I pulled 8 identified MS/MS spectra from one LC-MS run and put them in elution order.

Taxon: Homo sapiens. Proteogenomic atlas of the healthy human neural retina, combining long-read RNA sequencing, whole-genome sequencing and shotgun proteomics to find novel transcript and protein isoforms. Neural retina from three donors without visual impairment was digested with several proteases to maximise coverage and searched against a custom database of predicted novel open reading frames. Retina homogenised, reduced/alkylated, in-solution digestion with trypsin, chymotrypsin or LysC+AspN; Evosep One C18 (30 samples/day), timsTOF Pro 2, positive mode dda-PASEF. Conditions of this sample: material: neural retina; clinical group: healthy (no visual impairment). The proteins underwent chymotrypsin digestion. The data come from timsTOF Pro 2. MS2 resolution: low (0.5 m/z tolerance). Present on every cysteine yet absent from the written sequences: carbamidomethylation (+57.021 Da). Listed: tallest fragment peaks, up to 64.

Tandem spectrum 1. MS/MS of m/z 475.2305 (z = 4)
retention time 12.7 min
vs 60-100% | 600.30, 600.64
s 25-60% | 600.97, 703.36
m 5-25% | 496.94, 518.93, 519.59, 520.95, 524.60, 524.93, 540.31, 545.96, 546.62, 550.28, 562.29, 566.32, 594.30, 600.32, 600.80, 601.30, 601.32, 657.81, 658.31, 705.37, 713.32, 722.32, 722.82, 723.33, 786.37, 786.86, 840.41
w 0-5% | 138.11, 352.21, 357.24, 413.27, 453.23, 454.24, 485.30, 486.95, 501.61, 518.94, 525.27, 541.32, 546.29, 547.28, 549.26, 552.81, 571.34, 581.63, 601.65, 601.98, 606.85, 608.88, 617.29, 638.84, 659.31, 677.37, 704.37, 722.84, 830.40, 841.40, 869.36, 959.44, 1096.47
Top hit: VGGIKEDTEEHHLRDY
Confidence in the match: 0.99
Molecular formula: C81H124N24O29 | Theoretical neutral mass: 1896.8966 Da | Cleavages seen: 8 of 15 | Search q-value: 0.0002 | Stretches of unproven order: V1-G3, E6-D7, T8-E10, R14-Y16
Matched peaks: 453.23 is y3, 566.32 is y4, 703.36 is y5, 840.41 is y6, 600.30 is y9^2, 722.32 is y11^2, 786.37 is y12^2, 524.93 is y12^3, 562.29 is y13^3, 723.33 is b13^2, 518.93 is y12-H2O^3 or y12-NH3^3, 657.81 is y10^2 or b12-H2O^2, 704.37 is y5+i, 841.40 is y6+i

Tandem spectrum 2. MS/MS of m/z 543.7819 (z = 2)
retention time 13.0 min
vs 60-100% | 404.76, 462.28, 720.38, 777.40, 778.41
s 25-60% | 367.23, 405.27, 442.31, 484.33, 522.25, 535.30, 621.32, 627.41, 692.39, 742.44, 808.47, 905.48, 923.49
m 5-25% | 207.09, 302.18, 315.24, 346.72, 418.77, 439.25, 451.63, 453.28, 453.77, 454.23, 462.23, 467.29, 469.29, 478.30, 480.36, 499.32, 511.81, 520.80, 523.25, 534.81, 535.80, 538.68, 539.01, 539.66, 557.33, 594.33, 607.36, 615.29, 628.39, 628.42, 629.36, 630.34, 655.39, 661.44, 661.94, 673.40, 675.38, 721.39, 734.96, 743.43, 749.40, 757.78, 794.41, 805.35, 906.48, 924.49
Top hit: YDSRVVGKY
Confidence in the match: 0.99
Molecular formula: C49H75N13O15 | Theoretical neutral mass: 1085.5506 Da | Cleavages seen: 7 of 8 | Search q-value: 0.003 | From protein: Clathrin heavy chain 1 (CLTC, Q00610) | Protein's organism: Homo sapiens | Stretches of unproven order: S3-R4
Matched peaks: 367.23 is y3, 808.47 is y7, 404.76 is y7^2, 923.49 is y8, 462.28 is y8^2, 522.25 is b4, 621.32 is b5, 720.38 is b6, 777.40 is b7, 905.48 is b8, 534.81 is precursor-H2O^2, 523.25 is b4+i, 924.49 is y8+i

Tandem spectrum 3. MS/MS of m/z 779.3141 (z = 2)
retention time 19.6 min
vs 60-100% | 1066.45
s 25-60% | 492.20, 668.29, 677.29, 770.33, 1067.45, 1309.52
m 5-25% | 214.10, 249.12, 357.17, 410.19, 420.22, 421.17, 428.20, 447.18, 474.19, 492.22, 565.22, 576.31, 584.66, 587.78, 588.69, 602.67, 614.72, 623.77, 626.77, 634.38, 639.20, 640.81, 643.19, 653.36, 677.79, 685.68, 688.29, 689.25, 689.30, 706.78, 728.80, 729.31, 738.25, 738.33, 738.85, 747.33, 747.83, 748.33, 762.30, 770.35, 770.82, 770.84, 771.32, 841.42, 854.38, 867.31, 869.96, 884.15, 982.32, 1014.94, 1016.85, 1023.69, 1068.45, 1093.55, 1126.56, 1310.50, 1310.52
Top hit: TM(+15.99)GDAPDYDRSQW
Confidence in the match: 0.99
Molecular formula: C65H92N18O25S | Theoretical neutral mass: 1556.6202 Da | Cleavages seen: 10 of 12 | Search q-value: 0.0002 | Stretches of unproven order: P6-D7, S11-Q12
Matched peaks: 420.22 is y3, 576.31 is y4, 854.38 is y6, 1066.45 is y8, 626.77 is y10^2, 1309.52 is y11, 728.80 is y12^2, 249.12 is b2, 421.17 is b4, 492.20 is b5, 867.31 is b8, 982.32 is b9, 677.29 is b12^2, 474.19 is b5-H2O, 770.33 is precursor-H2O^2, 1067.45 is y8+i, 1310.50 is y11+i

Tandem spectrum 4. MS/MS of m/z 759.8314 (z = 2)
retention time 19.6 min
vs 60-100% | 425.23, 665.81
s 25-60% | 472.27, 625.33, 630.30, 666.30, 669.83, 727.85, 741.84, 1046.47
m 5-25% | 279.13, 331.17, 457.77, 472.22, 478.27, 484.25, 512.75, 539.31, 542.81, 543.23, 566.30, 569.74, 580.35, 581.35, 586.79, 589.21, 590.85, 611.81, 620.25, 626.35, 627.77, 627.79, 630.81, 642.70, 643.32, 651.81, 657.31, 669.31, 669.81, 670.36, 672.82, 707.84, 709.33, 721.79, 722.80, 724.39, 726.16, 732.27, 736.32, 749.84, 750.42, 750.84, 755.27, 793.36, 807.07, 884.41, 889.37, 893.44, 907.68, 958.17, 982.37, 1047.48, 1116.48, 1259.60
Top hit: TSASGDEM(+15.99)VSLKDY
Confidence in the match: 0.99
Molecular formula: C62H99N15O27S | Theoretical neutral mass: 1517.6556 Da | Cleavages seen: 7 of 13 | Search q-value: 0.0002 | From protein: Heat shock protein HSP 90-alpha (HSP90AA1, P07900) | Protein's organism: Homo sapiens | Stretches of unproven order: G5-M8, S10-L11, K12-Y14
Matched peaks: 425.23 is y3, 625.33 is y5, 724.39 is y6, 586.79 is y10^2, 1259.60 is y11, 665.81 is y12^2, 709.33 is y13^2, 279.13 is y2-H2O, 630.30 is y11^2 or b7-H2O, 750.84 is precursor-H2O^2, 626.35 is y5+i

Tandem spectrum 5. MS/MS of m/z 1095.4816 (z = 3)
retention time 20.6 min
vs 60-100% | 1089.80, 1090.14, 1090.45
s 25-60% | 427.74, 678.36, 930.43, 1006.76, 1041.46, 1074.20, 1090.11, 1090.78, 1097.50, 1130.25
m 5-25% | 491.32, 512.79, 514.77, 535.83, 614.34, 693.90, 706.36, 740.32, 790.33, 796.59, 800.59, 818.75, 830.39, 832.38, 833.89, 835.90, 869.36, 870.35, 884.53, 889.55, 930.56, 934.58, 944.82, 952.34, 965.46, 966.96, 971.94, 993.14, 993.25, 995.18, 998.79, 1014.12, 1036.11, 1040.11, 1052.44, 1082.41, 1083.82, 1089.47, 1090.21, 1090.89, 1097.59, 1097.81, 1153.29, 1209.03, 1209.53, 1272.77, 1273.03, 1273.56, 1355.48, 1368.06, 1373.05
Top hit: QAANERNVSTRQGMDLSANQDEETDQETF
Confidence in the match: 0.90
Molecular formula: C130H206N42O56S | Theoretical neutral mass: 3283.4284 Da | Cleavages seen: 5 of 28 | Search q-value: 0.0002 | From protein: Fascin (FSCN1, Q16658) | Protein's organism: Homo sapiens | Stretches of unproven order: Q1-Q12, G13-S17, N19-E22, T24-F29
Matched peaks: 740.32 is y6, 869.36 is y7, 1355.48 is y11, 678.36 is b12^2, 930.43 is b17^2, 965.46 is b18^2, 1273.03 is b23^2, 952.34 is b9-H2O, 1209.53 is b11-H2O, 1089.80 is precursor-H2O^3

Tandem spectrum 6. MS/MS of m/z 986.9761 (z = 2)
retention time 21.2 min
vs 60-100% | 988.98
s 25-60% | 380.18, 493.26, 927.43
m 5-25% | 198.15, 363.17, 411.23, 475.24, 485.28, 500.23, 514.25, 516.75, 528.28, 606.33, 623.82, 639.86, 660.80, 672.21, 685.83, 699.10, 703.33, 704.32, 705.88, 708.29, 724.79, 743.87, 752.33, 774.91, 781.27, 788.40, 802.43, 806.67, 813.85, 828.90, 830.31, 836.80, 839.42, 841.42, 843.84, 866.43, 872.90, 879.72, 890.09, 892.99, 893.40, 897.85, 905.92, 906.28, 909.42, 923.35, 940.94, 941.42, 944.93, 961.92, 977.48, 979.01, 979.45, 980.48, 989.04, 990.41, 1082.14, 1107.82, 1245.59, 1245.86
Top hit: SYEIIEKTTRTPEEGGY
Confidence in the match: 0.90
Molecular formula: C86H133N21O32 | Theoretical neutral mass: 1971.9426 Da | Cleavages seen: 4 of 16 | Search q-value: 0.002 | From protein: Microtubule-associated protein 1B (MAP1B, P46821) | Protein's organism: Homo sapiens | Stretches of unproven order: S1-E3, E6-R10, T11-Y17
Matched peaks: 752.33 is y7, 380.18 is b3, 493.26 is b4, 606.33 is b5, 475.24 is b4-H2O

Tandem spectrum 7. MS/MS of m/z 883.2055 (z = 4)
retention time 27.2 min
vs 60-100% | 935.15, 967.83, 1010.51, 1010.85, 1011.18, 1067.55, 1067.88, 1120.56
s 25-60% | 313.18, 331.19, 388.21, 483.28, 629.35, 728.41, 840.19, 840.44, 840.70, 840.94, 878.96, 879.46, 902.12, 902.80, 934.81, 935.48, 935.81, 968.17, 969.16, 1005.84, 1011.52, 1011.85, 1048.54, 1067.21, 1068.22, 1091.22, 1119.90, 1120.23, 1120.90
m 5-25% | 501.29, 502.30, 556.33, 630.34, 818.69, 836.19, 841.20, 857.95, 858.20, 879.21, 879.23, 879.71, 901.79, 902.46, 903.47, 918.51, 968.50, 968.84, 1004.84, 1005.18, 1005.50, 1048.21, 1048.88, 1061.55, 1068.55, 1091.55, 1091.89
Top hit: TASAGIQVVGDDLTVTNPKRIAKAVNEKSCNCL
Confidence in the match: 0.90
Molecular formula: C147H253N45O51S2 | Theoretical neutral mass: 3528.8029 Da | Cleavages seen: 8 of 32 | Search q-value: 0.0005 | From protein: Alpha-enolase (ENO1, P06733) | Protein's organism: Homo sapiens | Stretches of unproven order: T1-A2, G10-L33
Matched peaks: 902.12 is y24^3, 968.17 is y26^3, 1010.85 is y27^3, 1048.54 is y28^3, 1067.55 is y29^3, 1091.22 is y30^3, 1120.23 is y31^3, 331.19 is b4, 388.21 is b5, 501.29 is b6, 629.35 is b7, 728.41 is b8, 313.18 is b4-H2O, 483.28 is b6-H2O, 934.81 is b19^2 or y25^3, 878.96 is precursor-H2O^4, 630.34 is b7+i

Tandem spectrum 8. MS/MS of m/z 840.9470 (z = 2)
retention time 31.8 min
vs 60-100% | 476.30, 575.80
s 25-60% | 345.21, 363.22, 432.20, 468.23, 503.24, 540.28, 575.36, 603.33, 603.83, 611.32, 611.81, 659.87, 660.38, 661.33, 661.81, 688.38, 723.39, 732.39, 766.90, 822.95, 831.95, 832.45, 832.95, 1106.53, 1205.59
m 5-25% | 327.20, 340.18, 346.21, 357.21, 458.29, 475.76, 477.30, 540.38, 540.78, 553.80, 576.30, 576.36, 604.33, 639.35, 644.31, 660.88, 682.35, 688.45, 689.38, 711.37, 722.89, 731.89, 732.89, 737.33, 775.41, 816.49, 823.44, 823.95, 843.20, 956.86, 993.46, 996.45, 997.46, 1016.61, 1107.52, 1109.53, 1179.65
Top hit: TTNDAYAKGALVLGSSL
Confidence in the match: 0.90
Molecular formula: C73H121N19O26 | Theoretical neutral mass: 1679.8730 Da | Cleavages seen: 8 of 16 | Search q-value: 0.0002 | From protein: Glycogenin-1 (GYG1, P46976) | Protein's organism: Homo sapiens | Stretches of unproven order: T1-D4, Y6-A7, G9-A10, G14-L17
Matched peaks: 363.22 is y4, 476.30 is y5, 575.36 is y6, 688.38 is y7, 816.49 is y9, 432.20 is b4, 503.24 is b5, 737.33 is b7, 993.46 is b10, 1106.53 is b11, 1205.59 is b12, 659.87 is b13^2, 345.21 is y4-H2O, 458.29 is y5-H2O, 831.95 is precursor-H2O^2, 477.30 is y5+i, 1107.52 is b11+i